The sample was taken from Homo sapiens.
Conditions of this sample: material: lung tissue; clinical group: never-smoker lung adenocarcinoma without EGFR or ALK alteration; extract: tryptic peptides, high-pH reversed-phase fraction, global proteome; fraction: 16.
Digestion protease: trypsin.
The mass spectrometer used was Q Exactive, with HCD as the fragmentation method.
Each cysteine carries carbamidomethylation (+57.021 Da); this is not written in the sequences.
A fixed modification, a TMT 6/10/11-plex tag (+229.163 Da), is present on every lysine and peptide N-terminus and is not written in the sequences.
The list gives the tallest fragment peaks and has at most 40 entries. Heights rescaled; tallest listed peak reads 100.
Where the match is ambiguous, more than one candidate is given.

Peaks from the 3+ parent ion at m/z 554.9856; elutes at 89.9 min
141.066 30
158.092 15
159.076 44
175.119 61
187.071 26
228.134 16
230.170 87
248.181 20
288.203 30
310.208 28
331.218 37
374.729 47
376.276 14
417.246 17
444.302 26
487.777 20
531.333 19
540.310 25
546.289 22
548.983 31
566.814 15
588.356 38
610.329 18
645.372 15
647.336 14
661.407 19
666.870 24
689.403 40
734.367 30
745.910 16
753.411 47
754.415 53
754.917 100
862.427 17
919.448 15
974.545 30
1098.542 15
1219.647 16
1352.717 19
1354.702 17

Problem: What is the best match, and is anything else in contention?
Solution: TLSGTPEESKR
Est. probability: 0.99

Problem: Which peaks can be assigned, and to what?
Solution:
175.119: y1
310.208: y3 2+
374.729: y4 2+
974.545: y6
487.777: y6 2+
566.814: y8 2+
1219.647: y9
610.329: y9 2+
666.870: y10 2+
331.218: b1
444.302: b2
531.333: b3
588.356: b4
689.403: b5
158.092: y1-NH3
661.407: a5
548.983: p-H2O 3+
230.170: cleaved tag